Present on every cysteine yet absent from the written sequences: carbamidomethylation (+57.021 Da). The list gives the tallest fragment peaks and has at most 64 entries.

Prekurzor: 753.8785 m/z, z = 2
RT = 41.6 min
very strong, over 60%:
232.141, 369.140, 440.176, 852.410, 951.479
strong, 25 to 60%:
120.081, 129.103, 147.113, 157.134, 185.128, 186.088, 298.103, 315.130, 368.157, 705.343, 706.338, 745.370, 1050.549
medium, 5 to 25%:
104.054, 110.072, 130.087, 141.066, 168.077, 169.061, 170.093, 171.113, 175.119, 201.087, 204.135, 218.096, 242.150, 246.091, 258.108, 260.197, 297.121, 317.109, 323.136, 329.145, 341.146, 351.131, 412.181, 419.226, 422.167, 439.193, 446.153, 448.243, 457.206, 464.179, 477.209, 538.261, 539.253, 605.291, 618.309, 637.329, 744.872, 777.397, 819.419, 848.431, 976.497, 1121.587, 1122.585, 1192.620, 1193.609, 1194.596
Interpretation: QGEAAVVFSNDELK, confident
Modifications: none | Calculated monoisotopic mass: 1505.7362 Da | Error: +4.2 ppm | Share of listed intensity explained: 64% | Bonds covered: 10 of 13 | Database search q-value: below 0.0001 | Order not fixed by the main ion series: Q1-G2, N10-E12
Annotation: y1 147.113, y2 260.197, y5 618.309, y6 705.343, y7 852.410, y8 951.479, y9 1050.549, y10 1121.587, y11 1192.620, b2 186.088, b3 315.130, b5 457.206, y1-H2O 129.103, y1-NH3 130.087, b2-H2O 168.077, b2-NH3 169.061, b3-H2O 297.121, b3-NH3 298.103, b4-H2O 368.157, b4-NH3 369.140, b5-H2O 439.193, b5-NH3 440.176, b6-H2O 538.261, b7-H2O 637.329, precursor-H2O 2+ 744.872, precursor-NH3 2+ 745.370, AV internal 171.113, EA internal 201.087, AAV internal 242.150, GEA internal 258.108, SND internal 317.109, GEAA internal 329.145, SNDE internal 446.153, FSND internal 464.179, imm(F) 120.081, y10 iso1 1122.585

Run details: The peptides result from digestion with trypsin. Ions fragmented via HCD.